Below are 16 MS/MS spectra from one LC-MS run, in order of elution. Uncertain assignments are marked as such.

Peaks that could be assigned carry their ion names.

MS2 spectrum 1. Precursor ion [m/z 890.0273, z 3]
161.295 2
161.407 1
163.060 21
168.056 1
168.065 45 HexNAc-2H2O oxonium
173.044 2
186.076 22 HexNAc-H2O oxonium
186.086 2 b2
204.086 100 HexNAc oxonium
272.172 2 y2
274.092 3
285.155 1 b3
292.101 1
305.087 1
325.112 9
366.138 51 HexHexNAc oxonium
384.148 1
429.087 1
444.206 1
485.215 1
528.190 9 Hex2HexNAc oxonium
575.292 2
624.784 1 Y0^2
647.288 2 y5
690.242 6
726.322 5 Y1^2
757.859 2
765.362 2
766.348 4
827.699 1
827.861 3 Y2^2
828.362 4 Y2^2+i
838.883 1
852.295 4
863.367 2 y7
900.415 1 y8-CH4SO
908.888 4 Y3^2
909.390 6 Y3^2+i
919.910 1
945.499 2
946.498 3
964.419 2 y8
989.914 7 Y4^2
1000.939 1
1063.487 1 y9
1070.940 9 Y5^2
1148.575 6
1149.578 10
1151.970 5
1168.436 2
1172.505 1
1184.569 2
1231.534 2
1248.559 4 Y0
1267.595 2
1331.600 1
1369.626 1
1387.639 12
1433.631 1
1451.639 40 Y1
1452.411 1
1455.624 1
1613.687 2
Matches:
1. ANVTSENNM[Oxidation]PR with an N-glycan of about 1420 Da, composition not settled [0.90]

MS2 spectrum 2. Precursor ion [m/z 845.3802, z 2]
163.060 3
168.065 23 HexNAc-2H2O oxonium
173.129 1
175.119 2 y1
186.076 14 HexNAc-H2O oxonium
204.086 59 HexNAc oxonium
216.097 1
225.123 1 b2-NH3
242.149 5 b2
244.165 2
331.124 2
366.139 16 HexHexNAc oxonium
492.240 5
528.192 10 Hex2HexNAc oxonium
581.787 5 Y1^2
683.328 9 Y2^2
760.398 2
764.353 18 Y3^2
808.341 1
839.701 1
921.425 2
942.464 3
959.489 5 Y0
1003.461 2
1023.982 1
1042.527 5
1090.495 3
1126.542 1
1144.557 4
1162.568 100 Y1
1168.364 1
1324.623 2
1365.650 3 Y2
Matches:
1. LQLSNDN[Glycan:HexNAc2Hex2]R [0.90]
Error: -1.0 ppm
Share of listed intensity explained: 86%

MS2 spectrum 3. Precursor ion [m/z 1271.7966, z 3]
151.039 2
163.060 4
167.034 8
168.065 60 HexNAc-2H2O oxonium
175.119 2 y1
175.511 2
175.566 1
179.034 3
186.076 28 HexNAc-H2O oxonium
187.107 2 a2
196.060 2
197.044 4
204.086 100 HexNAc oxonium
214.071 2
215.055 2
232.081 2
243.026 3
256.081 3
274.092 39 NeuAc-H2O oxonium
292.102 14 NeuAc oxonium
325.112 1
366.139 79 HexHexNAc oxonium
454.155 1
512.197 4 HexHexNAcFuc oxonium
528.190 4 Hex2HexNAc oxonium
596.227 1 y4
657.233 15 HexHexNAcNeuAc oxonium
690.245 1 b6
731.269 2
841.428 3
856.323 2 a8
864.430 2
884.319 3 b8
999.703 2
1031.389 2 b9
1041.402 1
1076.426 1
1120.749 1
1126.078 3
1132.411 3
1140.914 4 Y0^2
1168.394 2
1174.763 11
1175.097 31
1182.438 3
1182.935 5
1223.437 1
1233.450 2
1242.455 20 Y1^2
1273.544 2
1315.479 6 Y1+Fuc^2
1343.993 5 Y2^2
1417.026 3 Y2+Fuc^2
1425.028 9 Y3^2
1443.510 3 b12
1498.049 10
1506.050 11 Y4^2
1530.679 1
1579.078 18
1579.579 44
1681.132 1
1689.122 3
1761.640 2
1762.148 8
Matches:
1. DVEC[Carbamidomethyl]GEGHFC[Carbamidomethyl]HDN[Glycan:HexNAc3Hex3Fuc1NeuAc1]QTC[Carbamidomethyl]C[Carbamidomethyl]R [0.90]
Error: -0.5 ppm
Share of listed intensity explained: 67%

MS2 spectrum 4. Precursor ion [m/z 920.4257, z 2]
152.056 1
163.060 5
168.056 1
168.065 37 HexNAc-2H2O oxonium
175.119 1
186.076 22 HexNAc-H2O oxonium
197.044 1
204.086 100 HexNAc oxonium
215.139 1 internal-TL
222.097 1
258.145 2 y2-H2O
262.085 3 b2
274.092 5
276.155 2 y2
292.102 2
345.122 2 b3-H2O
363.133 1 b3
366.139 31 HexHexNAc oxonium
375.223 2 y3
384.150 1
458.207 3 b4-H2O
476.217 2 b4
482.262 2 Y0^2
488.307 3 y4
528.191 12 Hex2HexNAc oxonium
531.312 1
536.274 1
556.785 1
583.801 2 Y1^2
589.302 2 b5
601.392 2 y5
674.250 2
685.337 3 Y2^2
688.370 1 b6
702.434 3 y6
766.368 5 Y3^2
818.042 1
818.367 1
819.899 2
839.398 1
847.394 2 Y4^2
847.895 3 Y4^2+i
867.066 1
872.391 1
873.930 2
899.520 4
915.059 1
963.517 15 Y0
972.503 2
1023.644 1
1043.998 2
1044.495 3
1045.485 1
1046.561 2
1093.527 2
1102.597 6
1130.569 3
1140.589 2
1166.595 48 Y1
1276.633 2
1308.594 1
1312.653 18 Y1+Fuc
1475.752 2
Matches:
1. NM[Oxidation]TLLVEK, glycosylated (about 876 Da of glycan, composition uncertain) [0.90]

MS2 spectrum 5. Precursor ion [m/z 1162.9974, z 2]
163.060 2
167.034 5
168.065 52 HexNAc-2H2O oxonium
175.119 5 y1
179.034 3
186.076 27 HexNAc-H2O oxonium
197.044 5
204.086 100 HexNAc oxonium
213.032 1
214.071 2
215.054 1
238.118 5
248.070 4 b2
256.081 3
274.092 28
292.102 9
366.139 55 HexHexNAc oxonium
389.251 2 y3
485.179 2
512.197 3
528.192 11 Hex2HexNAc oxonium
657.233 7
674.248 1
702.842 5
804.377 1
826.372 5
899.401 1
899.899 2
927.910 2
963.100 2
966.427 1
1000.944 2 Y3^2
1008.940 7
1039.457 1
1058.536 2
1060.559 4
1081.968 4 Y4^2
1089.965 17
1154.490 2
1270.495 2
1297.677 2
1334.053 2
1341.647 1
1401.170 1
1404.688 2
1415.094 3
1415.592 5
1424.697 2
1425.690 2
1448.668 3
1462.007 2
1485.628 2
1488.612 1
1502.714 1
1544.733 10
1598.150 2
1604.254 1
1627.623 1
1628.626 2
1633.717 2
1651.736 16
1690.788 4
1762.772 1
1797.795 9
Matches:
1. SC[Carbamidomethyl]PAC[Carbamidomethyl]PGSNITIR with an N-glycan of about 892 Da, composition not settled [0.90]

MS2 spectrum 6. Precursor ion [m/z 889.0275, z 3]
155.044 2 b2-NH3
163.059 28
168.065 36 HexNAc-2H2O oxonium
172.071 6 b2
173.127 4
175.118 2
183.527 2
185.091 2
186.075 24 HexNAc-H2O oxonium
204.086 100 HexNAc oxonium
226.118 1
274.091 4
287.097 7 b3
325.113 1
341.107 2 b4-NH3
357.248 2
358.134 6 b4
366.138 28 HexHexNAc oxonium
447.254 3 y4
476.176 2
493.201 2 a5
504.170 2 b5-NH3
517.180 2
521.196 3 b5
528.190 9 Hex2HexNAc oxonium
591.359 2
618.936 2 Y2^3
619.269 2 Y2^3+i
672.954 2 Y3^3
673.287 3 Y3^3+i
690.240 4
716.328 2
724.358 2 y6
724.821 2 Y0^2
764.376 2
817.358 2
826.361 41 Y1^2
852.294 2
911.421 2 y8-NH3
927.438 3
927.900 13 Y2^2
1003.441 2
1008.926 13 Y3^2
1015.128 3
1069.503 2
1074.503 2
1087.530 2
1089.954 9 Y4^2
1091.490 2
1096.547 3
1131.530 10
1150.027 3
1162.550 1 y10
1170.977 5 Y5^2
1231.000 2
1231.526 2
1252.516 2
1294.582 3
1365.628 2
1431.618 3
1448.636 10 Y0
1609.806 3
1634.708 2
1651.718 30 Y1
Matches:
1. NGDAYGFYNNSVK with an N-glycan of about 1216 Da, composition not settled [0.90]

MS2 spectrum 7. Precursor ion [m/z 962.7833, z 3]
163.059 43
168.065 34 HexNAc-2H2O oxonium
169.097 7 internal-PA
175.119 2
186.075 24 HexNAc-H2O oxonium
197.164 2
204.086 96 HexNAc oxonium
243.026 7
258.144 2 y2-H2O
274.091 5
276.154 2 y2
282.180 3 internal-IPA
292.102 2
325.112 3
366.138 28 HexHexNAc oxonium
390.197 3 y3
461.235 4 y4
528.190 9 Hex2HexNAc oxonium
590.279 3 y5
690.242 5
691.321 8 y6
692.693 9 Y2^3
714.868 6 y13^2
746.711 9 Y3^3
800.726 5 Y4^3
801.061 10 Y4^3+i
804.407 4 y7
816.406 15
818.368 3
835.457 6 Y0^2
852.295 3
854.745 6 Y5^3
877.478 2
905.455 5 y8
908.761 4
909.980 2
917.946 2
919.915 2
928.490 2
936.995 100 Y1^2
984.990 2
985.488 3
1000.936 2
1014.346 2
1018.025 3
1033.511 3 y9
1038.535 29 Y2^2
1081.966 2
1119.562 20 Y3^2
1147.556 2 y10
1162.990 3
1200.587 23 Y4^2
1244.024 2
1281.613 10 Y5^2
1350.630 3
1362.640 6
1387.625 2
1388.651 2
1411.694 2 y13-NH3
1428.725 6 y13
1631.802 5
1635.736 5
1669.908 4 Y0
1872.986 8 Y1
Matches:
1. KIPAINQTITEANEK, glycosylated (about 1216 Da of glycan, composition uncertain) [0.90]

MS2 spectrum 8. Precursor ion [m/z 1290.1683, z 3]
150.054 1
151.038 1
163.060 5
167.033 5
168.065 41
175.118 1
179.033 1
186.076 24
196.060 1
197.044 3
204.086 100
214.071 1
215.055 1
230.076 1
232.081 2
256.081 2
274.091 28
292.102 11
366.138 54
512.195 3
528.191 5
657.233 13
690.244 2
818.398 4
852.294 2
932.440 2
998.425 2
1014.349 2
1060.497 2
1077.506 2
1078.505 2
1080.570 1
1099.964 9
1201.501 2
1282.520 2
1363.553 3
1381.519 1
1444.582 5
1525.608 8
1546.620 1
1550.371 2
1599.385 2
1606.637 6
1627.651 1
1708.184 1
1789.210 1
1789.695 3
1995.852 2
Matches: no peptide assigned

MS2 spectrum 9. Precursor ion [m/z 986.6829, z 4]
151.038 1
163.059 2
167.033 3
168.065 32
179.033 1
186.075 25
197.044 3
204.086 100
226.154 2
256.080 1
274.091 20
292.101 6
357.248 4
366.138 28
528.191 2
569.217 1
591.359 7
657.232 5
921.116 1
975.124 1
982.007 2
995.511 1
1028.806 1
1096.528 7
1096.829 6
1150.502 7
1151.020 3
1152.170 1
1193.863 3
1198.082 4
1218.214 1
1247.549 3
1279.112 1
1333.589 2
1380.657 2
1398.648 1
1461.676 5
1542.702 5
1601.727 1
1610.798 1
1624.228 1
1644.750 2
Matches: none found

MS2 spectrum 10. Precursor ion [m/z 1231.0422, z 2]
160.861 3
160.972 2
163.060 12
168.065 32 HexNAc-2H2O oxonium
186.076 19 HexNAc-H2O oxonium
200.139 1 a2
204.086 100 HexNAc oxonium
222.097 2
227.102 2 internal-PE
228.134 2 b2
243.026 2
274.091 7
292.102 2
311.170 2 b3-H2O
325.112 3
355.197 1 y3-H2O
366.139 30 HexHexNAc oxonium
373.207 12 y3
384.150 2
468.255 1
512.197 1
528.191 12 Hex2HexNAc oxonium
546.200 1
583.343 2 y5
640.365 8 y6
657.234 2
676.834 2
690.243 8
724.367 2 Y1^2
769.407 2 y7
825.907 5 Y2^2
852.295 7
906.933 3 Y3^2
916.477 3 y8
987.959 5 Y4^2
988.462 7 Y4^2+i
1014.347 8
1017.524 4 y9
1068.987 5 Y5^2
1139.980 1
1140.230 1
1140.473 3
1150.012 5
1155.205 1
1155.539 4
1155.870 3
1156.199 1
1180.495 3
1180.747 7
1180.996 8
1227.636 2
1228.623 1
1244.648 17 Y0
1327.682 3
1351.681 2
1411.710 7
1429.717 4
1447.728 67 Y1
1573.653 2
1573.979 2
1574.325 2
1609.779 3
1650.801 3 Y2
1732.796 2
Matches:
1. NLTFEGPLPEK, glycosylated (about 1216 Da of glycan, composition uncertain) [0.90]

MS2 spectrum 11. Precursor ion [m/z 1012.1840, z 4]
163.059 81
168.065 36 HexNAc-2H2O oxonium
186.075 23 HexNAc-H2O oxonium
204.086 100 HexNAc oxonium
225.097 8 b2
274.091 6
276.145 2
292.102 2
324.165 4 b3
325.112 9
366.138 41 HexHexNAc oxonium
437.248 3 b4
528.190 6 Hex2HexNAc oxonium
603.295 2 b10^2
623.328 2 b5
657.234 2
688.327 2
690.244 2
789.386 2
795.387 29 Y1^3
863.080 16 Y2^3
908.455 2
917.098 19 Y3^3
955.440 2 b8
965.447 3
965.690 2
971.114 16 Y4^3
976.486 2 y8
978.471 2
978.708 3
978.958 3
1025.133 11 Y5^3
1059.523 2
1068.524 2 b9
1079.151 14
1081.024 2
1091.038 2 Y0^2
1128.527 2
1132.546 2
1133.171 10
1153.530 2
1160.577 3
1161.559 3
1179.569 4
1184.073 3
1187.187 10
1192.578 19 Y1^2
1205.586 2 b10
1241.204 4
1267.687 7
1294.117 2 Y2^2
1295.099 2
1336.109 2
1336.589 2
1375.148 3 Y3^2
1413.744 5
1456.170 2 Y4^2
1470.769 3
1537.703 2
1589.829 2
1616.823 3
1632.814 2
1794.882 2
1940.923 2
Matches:
1. HSVLWNAM[Oxidation]IHPLC[Carbamidomethyl]NMTLK with an N-glycan of about 1865 Da, composition not settled [0.90]

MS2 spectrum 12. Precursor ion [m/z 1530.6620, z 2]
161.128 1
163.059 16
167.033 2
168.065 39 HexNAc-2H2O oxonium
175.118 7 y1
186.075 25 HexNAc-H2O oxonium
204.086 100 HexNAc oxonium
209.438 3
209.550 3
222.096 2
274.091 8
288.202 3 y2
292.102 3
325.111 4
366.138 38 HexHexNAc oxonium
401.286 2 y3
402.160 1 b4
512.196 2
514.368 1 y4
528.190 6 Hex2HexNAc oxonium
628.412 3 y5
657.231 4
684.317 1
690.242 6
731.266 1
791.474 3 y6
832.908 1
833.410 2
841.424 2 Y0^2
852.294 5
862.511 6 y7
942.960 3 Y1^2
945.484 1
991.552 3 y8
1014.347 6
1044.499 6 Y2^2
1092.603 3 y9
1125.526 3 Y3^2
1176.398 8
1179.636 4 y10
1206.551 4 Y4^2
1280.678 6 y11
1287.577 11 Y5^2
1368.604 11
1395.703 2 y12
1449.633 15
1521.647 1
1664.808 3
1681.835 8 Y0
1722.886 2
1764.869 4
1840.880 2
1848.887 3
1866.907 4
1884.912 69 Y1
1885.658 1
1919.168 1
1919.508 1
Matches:
1. TANDTSTEAYNLLLR, glycosylated (about 1378 Da of glycan, composition uncertain) [0.90]

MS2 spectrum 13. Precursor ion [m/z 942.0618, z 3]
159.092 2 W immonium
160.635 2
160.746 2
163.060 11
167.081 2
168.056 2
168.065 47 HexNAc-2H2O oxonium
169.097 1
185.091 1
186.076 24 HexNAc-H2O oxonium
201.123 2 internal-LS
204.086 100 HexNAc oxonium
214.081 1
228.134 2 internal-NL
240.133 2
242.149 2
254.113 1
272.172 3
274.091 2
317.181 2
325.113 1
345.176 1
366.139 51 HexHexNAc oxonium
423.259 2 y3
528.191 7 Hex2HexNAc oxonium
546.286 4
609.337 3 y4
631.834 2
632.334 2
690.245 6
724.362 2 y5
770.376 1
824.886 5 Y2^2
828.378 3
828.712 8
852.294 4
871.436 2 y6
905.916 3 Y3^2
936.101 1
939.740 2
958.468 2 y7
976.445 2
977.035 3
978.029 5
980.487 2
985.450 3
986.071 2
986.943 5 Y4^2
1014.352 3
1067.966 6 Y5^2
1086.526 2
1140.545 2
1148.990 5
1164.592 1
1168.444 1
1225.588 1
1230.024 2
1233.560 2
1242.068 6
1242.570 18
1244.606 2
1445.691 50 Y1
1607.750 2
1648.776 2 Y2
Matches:
1. GN[Glycan:HexNAc3Hex6]LSFDWYIK [0.90]
Error: +0.2 ppm
Share of listed intensity explained: 70%

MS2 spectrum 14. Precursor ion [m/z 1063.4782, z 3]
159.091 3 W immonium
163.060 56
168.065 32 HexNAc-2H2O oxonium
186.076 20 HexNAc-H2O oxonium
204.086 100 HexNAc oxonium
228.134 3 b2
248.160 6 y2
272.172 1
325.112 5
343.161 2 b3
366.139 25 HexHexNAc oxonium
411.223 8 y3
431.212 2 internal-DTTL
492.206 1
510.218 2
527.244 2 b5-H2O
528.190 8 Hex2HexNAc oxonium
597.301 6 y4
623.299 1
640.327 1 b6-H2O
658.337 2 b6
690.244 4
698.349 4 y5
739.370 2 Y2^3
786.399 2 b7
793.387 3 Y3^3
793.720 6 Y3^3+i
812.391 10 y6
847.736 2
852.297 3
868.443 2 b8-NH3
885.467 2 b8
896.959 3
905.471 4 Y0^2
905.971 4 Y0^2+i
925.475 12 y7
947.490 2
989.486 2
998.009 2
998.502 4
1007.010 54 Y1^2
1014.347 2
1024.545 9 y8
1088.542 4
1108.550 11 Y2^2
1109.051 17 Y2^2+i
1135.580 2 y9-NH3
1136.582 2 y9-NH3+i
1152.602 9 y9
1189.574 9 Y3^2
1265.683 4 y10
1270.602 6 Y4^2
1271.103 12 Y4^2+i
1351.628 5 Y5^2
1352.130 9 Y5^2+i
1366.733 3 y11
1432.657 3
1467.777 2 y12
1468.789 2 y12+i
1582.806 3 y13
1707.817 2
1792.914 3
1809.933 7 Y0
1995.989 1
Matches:
1. LN[Glycan:HexNAc2Hex6]DTTLQVLNTWYTK [0.90]
Error: +1.9 ppm
Share of listed intensity explained: 81%

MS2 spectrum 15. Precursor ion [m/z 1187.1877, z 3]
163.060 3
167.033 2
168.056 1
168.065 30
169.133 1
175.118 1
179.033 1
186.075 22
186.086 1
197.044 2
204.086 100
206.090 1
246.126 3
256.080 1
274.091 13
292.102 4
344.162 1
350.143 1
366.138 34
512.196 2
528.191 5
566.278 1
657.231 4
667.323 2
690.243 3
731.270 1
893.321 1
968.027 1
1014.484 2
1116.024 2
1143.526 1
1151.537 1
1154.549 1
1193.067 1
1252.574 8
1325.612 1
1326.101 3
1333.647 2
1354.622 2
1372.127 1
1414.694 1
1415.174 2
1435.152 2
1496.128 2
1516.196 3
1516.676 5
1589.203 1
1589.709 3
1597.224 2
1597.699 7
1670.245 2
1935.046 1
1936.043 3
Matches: no confident match

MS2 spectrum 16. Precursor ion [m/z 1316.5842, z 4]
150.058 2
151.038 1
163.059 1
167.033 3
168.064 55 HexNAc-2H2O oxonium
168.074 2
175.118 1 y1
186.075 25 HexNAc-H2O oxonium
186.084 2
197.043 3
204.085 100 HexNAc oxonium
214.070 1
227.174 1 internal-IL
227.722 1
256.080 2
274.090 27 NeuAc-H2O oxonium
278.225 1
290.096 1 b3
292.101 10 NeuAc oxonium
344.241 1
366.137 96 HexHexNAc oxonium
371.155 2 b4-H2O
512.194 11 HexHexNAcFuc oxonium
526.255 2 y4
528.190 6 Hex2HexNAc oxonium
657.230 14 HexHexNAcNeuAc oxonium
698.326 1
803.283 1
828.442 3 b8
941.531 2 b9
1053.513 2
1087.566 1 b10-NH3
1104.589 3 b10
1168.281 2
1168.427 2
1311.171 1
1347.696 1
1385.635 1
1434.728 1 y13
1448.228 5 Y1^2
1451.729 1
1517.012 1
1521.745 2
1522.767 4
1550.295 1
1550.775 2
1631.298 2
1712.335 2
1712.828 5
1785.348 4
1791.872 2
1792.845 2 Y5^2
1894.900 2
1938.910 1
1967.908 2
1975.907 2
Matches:
1. SDSVILNVLYGPDAPTISPLNTSYR with an N-glycan of about 2571 Da, composition not settled [0.90]

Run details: Proteins digested either in solution (ISD) or by protein aggregation capture (PAC); optional plasma pretreatments coded SMSC and RPR; LC-MS/MS proteomics. The sample was digested using trypsin. Ions fragmented via HCD.